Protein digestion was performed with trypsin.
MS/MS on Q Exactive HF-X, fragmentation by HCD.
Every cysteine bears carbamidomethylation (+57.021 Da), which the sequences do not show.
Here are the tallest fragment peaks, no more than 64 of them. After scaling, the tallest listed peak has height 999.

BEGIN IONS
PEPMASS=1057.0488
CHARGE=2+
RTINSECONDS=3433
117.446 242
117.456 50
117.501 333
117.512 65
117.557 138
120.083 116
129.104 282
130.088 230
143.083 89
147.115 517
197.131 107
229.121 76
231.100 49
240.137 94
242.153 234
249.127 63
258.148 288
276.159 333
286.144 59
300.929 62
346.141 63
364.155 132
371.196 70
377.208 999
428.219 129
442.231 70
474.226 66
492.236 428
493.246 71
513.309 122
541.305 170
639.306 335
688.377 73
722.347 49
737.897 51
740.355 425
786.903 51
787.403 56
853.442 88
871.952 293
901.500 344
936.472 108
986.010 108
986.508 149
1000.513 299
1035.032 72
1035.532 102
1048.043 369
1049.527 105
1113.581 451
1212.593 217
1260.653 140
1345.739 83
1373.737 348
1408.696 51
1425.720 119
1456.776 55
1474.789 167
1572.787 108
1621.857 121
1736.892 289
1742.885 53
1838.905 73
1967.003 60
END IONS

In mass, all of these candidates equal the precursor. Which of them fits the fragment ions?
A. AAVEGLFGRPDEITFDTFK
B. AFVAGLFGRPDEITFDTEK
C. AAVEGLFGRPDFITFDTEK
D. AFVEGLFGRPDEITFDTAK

AAVEGLFGRPDFITFDTEK (C). Count the b and y ions that match: 18 for A, 13 for B, 30 for C and 1 for D.

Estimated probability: 99%
Explained peaks: 147.115 -> y1 +K, 276.159 -> y2 +E, 377.208 -> y3 +T, 492.236 -> y4 +D, 639.306 -> y5 +F, 740.355 -> y6 +T, 853.442 -> y7 +I, 1000.513 -> y8 +F, 1212.593 -> y10 +PD, 1425.720 -> y12 +GR, 1572.787 -> y13 +F, 786.903 -> y13++, 1742.885 -> y15 +GL, 871.952 -> y15++, 936.472 -> y16++ +E, 986.010 -> y17++ +V, 143.083 -> b2 +AA, 242.153 -> b3 +V, 371.196 -> b4 +E, 428.219 -> b5 +G, 541.305 -> b6 +L, 688.377 -> b7 +F, 901.500 -> b9 +GR, 1113.581 -> b11 +PD, 1260.653 -> b12 +F, 1373.737 -> b13 +I, 1474.789 -> b14 +T, 737.897 -> b14++, 1621.857 -> b15 +F, 1736.892 -> b16 +D, 129.104 -> y1-H2O, 130.088 -> y1-NH3, 258.148 -> y2-H2O, 474.226 -> y4-H2O, 722.347 -> y6-H2O, 1408.696 -> y12-NH3, 1456.776 -> b14-H2O, 513.309 -> a6, 1345.739 -> a13, 1048.043 -> precursor-H2O++, 229.121 -> internal VE, 231.100 -> internal TE, 249.127 -> internal TF, 286.144 -> internal VEG, 346.141 -> internal TFD-H2O, 364.155 -> internal TFD, 120.083 -> imm F, 787.403 -> y13++ M+1, 986.508 -> y17++ M+1